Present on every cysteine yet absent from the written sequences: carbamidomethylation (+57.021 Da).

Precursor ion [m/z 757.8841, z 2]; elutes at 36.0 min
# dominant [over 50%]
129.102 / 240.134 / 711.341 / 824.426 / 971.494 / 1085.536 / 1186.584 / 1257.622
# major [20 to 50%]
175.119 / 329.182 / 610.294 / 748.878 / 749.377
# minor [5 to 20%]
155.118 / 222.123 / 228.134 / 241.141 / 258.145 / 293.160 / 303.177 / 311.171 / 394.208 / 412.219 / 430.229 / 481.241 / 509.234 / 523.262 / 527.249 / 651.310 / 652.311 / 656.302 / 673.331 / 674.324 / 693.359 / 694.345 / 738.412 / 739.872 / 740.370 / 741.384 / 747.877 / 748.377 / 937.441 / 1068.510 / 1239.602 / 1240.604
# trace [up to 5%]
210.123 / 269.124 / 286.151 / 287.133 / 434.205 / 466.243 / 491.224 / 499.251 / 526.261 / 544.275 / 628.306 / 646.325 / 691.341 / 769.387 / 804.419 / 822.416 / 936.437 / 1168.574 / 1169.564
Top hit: EKATNFLTSGYQR
Chance of being right: 0.99
Formula: C66H103N19O22
Intensity explained: 76%
Cleavages seen: 12 of 12
Observed mass: 1513.754 Da
Annotation: {"175.119": "y1", "240.134": "b2-18", "258.145": "b2", "269.124": "int ATN-18", "286.151": "y2-17", "287.133": "int ATN", "303.177": "y2", "311.171": "b3-18", "329.182": "b3", "412.219": "b4-18", "430.229": "b4", "434.205": "int ATNF", "466.243": "y3", "523.262": "y4", "526.261": "b5-18", "527.249": "b5-17", "544.275": "b5", "610.294": "y5", "673.331": "b6-18", "691.341": "b6", "693.359": "y12^2", "711.341": "y6", "748.878": "parent-18^2", "749.377": "parent-17^2", "804.419": "b7", "824.426": "y7", "971.494": "y8", "1068.510": "y9-17", "1085.536": "y9", "1168.574": "y10-18", "1169.564": "y10-17", "1186.584": "y10", "1239.602": "y11-18", "1240.604": "y11-17", "1257.622": "y11"}

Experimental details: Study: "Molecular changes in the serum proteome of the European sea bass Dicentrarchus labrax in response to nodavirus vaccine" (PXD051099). Species: Dicentrarchus labrax. Recorded for this sample: material: blood serum. Digestion of the proteins employed trypsin. Recorded on Orbitrap Exploris 480.